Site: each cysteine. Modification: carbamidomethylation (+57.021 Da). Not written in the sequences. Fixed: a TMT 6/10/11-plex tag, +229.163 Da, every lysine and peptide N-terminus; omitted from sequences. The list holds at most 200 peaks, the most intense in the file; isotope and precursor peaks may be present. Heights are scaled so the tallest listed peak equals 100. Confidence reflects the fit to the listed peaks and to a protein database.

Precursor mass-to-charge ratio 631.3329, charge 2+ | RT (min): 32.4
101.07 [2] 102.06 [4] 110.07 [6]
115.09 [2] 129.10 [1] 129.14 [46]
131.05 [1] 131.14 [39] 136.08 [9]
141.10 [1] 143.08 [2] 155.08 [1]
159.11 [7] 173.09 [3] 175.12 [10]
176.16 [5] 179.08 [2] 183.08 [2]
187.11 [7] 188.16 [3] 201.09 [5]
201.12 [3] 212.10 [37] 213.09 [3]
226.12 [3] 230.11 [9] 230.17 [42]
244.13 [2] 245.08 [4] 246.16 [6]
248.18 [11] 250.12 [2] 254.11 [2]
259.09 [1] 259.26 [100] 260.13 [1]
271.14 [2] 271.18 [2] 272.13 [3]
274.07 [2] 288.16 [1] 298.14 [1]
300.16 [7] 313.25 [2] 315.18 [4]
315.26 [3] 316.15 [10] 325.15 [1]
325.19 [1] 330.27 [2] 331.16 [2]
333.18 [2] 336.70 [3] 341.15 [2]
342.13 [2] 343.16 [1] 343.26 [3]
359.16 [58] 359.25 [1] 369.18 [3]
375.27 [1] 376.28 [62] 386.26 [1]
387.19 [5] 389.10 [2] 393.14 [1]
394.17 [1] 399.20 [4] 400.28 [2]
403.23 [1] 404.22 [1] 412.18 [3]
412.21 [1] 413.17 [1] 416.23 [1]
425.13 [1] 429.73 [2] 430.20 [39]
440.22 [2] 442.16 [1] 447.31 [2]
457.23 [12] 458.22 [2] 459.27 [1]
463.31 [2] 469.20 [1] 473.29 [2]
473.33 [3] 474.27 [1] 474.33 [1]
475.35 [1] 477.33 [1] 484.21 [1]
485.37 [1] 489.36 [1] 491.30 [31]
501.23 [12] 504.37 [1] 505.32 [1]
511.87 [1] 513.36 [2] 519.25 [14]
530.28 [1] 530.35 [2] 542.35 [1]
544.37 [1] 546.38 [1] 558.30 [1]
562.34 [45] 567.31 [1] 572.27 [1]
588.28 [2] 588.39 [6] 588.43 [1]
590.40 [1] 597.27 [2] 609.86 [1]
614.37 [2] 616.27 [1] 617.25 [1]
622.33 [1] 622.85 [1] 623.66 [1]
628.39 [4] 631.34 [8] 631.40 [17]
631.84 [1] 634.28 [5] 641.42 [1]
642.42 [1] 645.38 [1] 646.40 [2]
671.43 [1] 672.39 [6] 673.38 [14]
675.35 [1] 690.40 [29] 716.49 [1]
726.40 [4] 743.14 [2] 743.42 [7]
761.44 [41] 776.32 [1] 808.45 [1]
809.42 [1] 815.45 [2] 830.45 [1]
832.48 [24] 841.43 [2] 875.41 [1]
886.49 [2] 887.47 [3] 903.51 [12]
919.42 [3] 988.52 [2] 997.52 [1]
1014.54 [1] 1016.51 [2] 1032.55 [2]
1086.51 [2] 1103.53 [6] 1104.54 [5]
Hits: {"IGIDN(+0.98)SGEAR": 0.85}
Molecular formula: C49[13C]4H89N14[15N]O20
Bonds covered: 9 of 9
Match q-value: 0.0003
From protein: Putative 3-methyladenine DNA glycosylase (yxlJ, P94378)
Protein's organism: Bacillus subtilis
Assignments: imm. E 102.06; reporter ion 129.14; reporter ion 131.14; y1+ 175.12; whole tag 230.17; y2+ 246.16; a1+ 315.26; b1+ 343.26; b2+ 400.28; a3+ 485.37; b3+ 513.36; y5+ 519.25; y6-H2O+ 616.27; y6-NH3+ 617.25; precursor-H2O++ 622.33; b4+ 628.39; precursor++ 631.34; precursor++ iso1 631.84; y6+ 634.28; b5+ 743.42; b6+ 830.45; b7+ 887.47; y9+ 919.42; a8+ 988.52; b8+ 1016.51

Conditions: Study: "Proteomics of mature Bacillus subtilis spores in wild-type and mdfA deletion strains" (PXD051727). Taxon: Bacillus subtilis PY79. Sample conditions: strain: PY79; material: mature spores; extract: high pH reversed-phase peptide fraction; fraction: 1. The digest was prepared with trypsin. Acquisition was done on Orbitrap Fusion.